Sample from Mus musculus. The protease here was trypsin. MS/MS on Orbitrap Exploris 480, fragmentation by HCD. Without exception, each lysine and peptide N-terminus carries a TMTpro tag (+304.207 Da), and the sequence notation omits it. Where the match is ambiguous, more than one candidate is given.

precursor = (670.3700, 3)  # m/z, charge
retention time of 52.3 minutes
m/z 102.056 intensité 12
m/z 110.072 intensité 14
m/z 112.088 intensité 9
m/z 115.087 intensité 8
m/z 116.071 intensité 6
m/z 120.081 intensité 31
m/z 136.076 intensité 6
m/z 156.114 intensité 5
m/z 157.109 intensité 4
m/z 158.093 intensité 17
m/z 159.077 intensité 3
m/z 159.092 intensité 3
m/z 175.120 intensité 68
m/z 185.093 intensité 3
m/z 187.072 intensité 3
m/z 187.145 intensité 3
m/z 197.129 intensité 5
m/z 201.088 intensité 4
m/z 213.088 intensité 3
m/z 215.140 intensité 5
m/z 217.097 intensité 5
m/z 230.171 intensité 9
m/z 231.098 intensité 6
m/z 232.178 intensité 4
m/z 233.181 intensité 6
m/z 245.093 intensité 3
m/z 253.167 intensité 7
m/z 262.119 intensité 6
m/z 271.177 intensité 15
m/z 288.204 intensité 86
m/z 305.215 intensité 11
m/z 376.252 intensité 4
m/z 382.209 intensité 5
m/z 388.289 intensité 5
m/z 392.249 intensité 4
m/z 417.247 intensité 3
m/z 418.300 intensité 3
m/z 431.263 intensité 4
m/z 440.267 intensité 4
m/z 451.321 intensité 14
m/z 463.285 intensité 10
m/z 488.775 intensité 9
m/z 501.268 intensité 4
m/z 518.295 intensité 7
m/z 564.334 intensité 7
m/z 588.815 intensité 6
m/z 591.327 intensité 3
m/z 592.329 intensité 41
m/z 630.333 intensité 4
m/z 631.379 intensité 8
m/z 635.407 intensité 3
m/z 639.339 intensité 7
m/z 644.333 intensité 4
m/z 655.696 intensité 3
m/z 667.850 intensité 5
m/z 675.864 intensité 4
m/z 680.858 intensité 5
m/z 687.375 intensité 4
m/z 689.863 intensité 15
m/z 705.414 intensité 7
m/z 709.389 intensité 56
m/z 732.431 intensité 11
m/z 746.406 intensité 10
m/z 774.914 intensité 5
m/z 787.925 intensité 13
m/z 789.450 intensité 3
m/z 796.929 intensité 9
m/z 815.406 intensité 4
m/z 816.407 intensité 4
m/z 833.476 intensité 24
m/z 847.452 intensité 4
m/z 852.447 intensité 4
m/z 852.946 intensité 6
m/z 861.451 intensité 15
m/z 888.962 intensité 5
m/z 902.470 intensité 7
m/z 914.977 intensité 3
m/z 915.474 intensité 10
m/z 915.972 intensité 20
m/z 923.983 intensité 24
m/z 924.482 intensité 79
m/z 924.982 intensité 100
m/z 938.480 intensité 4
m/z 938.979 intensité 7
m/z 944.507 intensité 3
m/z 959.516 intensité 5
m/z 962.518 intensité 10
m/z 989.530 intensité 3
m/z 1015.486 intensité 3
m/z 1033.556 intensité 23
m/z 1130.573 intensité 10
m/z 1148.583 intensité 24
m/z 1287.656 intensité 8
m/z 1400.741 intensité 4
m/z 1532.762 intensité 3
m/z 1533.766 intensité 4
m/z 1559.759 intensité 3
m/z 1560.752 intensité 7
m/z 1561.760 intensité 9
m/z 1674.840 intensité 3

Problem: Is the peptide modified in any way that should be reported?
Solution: No, there is none to report.

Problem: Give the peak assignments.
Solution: 175.12 is y1 | 288.20 is y2 | 417.25 is y3 | 518.30 is y4 | 631.38 is y5 | 732.43 is y6 | 833.48 is y7 | 962.52 is y8 | 1033.56 is y9 | 1148.58 is y10 | 709.39 is y12^2+ | 392.25 is b1 | 463.29 is b2 | 592.33 is b3 | 705.41 is b4 | 431.26 is b5^2+ | 488.78 is b6^2+ | 588.82 is b8^2+ | 639.34 is b9^2+ | 689.86 is b10^2+ | 746.41 is b11^2+ | 796.93 is b12^2+ | 861.45 is b13^2+ | 157.11 is y1-H2O | 158.09 is y1-NH3 | 271.18 is y2-NH3 | 501.27 is y4-NH3 | 944.51 is y8-H2O | 1130.57 is y10-H2O | 1287.66 is y11-NH3 | 644.33 is y11-NH3^2+ | 1400.74 is y12-NH3 | 959.52 is b6-NH3 | 630.33 is b9-H2O^2+ | 680.86 is b10-H2O^2+ | 787.93 is b12-H2O^2+ | 852.45 is b13-H2O^2+ | 564.33 is a3 | 159.08 is int DA-CO | 187.07 is int DA | 187.15 is int TL-CO | 197.13 is int TL-H2O | 201.09 is int AE | 213.09 is int ET-H2O | 215.14 is int TL | 231.10 is int ET | 102.06 is imm. E | 112.09 is imm. R-NH3 | 305.22 is whole tag | 852.95 is b13-H2O^2+ 13C

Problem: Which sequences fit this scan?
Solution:
1) SAEIRDAETTLTELR	very strong

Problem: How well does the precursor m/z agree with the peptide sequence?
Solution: Expected m/z 670.3660; deviation +6.0 ppm.